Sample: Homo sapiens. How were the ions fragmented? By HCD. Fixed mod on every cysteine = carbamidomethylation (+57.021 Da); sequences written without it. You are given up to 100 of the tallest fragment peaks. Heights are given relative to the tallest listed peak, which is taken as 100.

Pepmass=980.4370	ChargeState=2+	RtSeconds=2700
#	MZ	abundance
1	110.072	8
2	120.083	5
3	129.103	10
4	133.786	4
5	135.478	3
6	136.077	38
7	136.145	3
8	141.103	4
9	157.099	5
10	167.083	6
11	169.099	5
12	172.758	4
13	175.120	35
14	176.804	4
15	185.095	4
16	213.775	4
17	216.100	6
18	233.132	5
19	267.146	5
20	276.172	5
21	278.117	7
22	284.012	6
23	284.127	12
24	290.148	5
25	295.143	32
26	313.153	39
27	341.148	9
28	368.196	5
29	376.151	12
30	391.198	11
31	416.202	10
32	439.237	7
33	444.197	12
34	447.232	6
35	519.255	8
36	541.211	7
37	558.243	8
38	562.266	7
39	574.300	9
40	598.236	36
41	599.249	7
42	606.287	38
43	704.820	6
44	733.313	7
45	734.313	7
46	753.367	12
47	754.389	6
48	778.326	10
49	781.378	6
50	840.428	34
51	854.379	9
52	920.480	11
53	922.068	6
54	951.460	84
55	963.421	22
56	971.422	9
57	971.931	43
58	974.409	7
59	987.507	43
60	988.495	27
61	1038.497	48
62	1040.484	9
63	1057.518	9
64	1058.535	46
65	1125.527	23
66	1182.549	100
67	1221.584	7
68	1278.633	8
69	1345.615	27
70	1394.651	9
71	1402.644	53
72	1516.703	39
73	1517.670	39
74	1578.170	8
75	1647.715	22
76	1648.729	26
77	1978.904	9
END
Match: PSQMNGYGSSPTFSQTDR, 0.99
Mods: none
Error: +8.5 ppm
Intensity explained: 63%
Backbone bonds with an ion: 15 of 17
Protein match: Epidermal growth factor receptor kinase substrate 8 (EPS8, Q12929)
Residues: 16-33
Peaks accounted for:
* 1182.549 = y11
* 951.460 = y8
* 1402.644 = y13
* 1038.497 = y9
* 971.931 = precursor-NH3^2
* 1516.703 = y14
* 313.153 = b3
* 606.287 = y5
* 136.077 = imm(Y)
* 598.236 = b6-NH3
* 175.120 = y1
* 295.143 = b3-H2O
* 1345.615 = y12
* 1648.729 = y15+i
* 1125.527 = y10
* 1647.715 = y15
* 753.367 = y6
* 444.197 = b4
* 391.198 = y3
* 778.326 = b7
* 416.202 = a4
* 971.422 = precursor-H2O^2
* 519.255 = y4
* 558.243 = b5
* 278.117 = int. GYG
* 541.211 = b5-NH3
* 216.100 = int. SQ
* 167.083 = b2-H2O
* 290.148 = y2
* 120.083 = imm(F)
* 157.099 = a2
* 185.095 = b2